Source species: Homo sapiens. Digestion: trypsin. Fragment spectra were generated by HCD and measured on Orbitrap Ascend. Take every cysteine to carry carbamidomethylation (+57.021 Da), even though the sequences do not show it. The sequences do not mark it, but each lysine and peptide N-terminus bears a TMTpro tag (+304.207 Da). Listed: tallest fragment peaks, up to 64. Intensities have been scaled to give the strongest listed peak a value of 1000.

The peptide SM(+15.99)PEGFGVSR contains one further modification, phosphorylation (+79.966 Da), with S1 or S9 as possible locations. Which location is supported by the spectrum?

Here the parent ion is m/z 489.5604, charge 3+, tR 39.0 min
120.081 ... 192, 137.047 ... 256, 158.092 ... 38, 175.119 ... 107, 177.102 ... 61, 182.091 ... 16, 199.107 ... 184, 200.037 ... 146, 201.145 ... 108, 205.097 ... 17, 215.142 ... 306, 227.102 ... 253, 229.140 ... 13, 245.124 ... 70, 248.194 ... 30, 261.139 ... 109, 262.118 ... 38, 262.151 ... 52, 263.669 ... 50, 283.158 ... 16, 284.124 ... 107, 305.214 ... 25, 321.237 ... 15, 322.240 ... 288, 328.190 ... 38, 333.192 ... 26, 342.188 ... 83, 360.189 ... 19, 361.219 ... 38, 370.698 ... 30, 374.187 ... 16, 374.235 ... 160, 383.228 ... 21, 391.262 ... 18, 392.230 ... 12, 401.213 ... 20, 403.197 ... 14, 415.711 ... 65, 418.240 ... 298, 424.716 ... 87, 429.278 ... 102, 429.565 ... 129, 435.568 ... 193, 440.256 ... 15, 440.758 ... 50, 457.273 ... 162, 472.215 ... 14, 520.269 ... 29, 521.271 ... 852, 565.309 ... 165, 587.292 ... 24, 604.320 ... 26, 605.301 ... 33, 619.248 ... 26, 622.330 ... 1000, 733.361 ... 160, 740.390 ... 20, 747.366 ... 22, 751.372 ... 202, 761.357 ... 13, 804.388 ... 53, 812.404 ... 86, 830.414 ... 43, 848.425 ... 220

The modified residue is S1: S(+79.97)M(+15.99)PEGFGVSR. The observation of y4 at 418.240, y6 at 622.330 and y8 at 848.425 is consistent with S1 and inconsistent with S9.

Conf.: 0.99
Fragment annotation: F immonium = 120.081, y1-NH3 = 158.092, y1 = 175.119, int(GF-CO) = 177.102, int(PE-CO) = 199.107, int(GF) = 205.097, int(PE) = 227.102, y2-NH3 = 245.124, int(GFG) = 262.118, y2 = 262.151, y5(2+) = 283.158, int(PEG) = 284.124, tag ion = 305.214, y3 = 361.219, y4-NH3 = 401.213, y8-H2O(2+) = 415.711, y4 = 418.240, y8(2+) = 424.716, b1 = 472.215, b2-H3PO4 = 521.271, y5 = 565.309, y6-H2O = 604.320, y6-NH3 = 605.301, b2 = 619.248, y6 = 622.330, y7-H2O = 733.361, b4-H3PO4 = 747.366, y7 = 751.372, b5-H3PO4 = 804.388, y8-H2O = 830.414, y8 = 848.425